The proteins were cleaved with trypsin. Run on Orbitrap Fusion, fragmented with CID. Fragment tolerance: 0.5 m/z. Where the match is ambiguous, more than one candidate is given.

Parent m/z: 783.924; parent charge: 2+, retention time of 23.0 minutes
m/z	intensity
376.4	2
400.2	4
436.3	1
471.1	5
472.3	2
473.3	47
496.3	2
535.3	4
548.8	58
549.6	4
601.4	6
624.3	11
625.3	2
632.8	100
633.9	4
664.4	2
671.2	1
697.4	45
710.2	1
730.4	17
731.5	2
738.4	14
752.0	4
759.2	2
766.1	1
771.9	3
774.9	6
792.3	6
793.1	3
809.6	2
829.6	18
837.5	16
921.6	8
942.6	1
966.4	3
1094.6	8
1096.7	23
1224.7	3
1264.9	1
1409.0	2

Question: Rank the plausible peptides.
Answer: (+42.01)-MEPAPGLVEQPK(+229.16), 99%

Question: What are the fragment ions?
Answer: 376.4: y1; 400.2: b3; 471.1: b4; 473.3: y2; 548.8: y8^2; 601.4: y3; 624.3: y10-18^2 or y10-17^2; 632.8: y10^2; 697.4: y11^2; 730.4: y4; 731.5: y4+i; 738.4: b7; 774.9: precursor-18^2; 829.6: y5; 837.5: b8; 966.4: b9; 1094.6: b10; 1096.7: y8

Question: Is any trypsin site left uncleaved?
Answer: Missed sites: 0.